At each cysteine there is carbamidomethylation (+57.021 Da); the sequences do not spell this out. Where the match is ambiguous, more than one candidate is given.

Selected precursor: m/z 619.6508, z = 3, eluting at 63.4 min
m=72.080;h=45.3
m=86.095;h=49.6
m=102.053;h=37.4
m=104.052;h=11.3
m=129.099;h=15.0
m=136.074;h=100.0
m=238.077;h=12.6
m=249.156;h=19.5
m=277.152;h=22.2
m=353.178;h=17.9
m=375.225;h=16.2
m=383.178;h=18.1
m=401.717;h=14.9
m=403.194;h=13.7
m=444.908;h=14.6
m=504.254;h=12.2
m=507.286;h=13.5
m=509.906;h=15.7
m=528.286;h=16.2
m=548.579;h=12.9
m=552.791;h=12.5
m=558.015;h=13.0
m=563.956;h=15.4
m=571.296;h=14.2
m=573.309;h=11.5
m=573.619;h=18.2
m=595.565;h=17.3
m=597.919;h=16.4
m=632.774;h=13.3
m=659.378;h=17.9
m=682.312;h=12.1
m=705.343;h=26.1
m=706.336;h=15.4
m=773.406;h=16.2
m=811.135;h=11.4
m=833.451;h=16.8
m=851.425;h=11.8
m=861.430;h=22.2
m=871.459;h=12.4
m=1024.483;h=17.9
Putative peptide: LYISNLEYGVSNEDIK
Conf.: good, 90%
Modifications: none; Chemical formula: C83H129N19O29; Calculated mass: 1855.9204 Da; Error: +5.5 ppm; Intensity explained: 48%; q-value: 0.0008; Protein match: RNA and export factor-binding protein 2 (L484_001844, W9QZL4)
Interpreted peaks:
m=72.080;h=45.3 = V immonium
m=86.095;h=49.6 = L/I immonium
m=102.053;h=37.4 = unknown
m=104.052;h=11.3 = unknown
m=129.099;h=15.0 = unknown
m=136.074;h=100.0 = Y immonium
m=238.077;h=12.6 = unknown
m=249.156;h=19.5 = a2
m=277.152;h=22.2 = b2
m=353.178;h=17.9 = y6++
m=375.225;h=16.2 = y3
m=383.178;h=18.1 = unknown
m=401.717;h=14.9 = unknown
m=403.194;h=13.7 = unknown
m=444.908;h=14.6 = unknown
m=504.254;h=12.2 = unknown
m=507.286;h=13.5 = unknown
m=509.906;h=15.7 = unknown
m=528.286;h=16.2 = unknown
m=548.579;h=12.9 = unknown
m=552.791;h=12.5 = unknown
m=558.015;h=13.0 = unknown
m=563.956;h=15.4 = unknown
m=571.296;h=14.2 = unknown
m=573.309;h=11.5 = b5-H2O
m=573.619;h=18.2 = unknown
m=595.565;h=17.3 = unknown
m=597.919;h=16.4 = unknown
m=632.774;h=13.3 = unknown
m=659.378;h=17.9 = unknown
m=682.312;h=12.1 = y12-NH3++
m=705.343;h=26.1 = y6
m=706.336;h=15.4 = unknown
m=773.406;h=16.2 = unknown
m=811.135;h=11.4 = unknown
m=833.451;h=16.8 = b7
m=851.425;h=11.8 = unknown
m=861.430;h=22.2 = y8
m=871.459;h=12.4 = unknown
m=1024.483;h=17.9 = y9

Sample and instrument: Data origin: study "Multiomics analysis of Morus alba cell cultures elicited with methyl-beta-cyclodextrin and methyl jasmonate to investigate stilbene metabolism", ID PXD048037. Organism(s): Morus alba. Sample details: material: suspension culture cells; extract: total protein, phenol extraction, tryptic digest. Proteins were proteolysed with trypsin. Tandem mass spectra were obtained on 6550 iFunnel Q-TOF LC/MS by means of CID fragmentation.